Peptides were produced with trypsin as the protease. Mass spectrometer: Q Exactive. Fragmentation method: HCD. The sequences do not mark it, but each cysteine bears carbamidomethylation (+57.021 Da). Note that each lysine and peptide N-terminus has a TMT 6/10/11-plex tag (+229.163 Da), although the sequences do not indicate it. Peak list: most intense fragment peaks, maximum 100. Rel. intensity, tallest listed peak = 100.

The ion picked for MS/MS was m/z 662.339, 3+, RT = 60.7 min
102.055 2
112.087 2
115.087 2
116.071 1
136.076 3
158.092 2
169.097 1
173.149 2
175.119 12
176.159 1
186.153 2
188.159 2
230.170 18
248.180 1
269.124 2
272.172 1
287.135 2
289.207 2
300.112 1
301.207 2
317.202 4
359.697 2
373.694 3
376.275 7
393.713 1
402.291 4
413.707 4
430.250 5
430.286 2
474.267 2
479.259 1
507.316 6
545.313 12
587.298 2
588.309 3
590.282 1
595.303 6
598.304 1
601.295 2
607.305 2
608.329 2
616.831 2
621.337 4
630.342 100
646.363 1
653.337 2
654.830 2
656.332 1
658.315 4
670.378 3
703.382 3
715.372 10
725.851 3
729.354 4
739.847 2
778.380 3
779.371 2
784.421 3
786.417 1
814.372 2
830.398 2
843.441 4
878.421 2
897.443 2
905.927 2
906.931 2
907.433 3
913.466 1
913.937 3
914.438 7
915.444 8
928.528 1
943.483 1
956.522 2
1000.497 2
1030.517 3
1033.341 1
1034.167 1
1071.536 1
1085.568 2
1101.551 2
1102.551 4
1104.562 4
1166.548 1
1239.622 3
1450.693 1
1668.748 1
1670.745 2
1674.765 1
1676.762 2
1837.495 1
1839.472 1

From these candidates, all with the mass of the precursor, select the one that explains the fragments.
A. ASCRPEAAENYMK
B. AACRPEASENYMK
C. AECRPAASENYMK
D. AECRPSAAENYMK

AECRPAASENYMK, labeled C. Per candidate, the matched b and y ions number 9 for A, 11 for B, 17 for C and 15 for D.

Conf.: firm
Peak labels: intact tag (230.170) | y1 (376.275) | y2 (507.316) | b2 (430.250) | b4-NH3 (729.354) | b10^2 (658.315) | b5 (843.441) | b5-NH3^2 (413.707) | y4 (784.421) | imm(Y) (136.076) | b4^2 (373.694) | y11^2 (778.380) | y3 (670.378) | y9 (1239.622) | b1 (301.207) | b11^2 (739.847) | imm(R-NH3) (112.087) | b9^2 (601.295) | b6-NH3 (897.443) | y6 (1000.497) | imm(E) (102.055) | y7 (1071.536) | precursor-H2O^3 (656.332) | b3 (590.282) | y5 (913.466)